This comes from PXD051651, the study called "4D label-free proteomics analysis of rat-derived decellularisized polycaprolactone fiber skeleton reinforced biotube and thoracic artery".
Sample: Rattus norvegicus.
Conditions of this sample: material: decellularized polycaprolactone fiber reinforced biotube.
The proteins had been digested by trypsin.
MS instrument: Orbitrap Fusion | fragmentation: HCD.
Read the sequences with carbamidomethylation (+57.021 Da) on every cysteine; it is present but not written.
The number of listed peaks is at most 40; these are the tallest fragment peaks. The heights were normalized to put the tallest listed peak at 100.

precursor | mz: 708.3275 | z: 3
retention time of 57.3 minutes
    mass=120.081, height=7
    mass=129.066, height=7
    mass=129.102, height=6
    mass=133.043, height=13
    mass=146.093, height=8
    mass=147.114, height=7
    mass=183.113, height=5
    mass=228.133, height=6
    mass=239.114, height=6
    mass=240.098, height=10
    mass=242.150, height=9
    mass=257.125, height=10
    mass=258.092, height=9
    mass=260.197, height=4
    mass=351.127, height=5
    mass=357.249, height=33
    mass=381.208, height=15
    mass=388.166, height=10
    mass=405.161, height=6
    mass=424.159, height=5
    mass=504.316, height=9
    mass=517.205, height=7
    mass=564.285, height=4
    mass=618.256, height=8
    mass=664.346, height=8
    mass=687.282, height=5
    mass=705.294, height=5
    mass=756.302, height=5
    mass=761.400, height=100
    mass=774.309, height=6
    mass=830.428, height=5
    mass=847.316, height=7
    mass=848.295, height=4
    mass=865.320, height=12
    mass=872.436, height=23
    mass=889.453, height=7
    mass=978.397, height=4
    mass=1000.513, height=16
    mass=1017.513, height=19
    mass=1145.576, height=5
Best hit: LNCETSCLQQQPCFPLK
Estimated confidence: 99%
Modified residues: only the fixed ones; Chemical formula: C89H143N25O29S3; Monoisotopic mass: 2121.9646 Da; Bonds covered: 15 of 16; Protein: Myeloperoxidase (Mpo, A0A0G2K1A2); Location: 254-270; Precursor neutral mass: 2121.961 Da; Cleavage: one end was not made by the enzyme; Stretches of unproven order: L1-N2
Fragment matches:
m/z 120.08: F immonium
m/z 129.10: y1-18
m/z 133.04: C(cam) immonium
m/z 147.11: y1
m/z 228.13: b2
m/z 242.15: int LQ
m/z 257.13: int QQ
m/z 258.09: int PC
m/z 260.20: y2
m/z 357.25: y3
m/z 381.21: y6^2
m/z 388.17: b3
m/z 405.16: int PCF
m/z 504.32: y4
m/z 517.21: b4
m/z 618.26: b5
m/z 664.35: y5
m/z 687.28: b6-18
m/z 705.29: b6
m/z 761.40: y6
m/z 847.32: b7-18
m/z 848.30: b7-17
m/z 865.32: b7
m/z 872.44: y7-17
m/z 889.45: y7
m/z 978.40: b8
m/z 1017.51: y8
m/z 1145.58: y9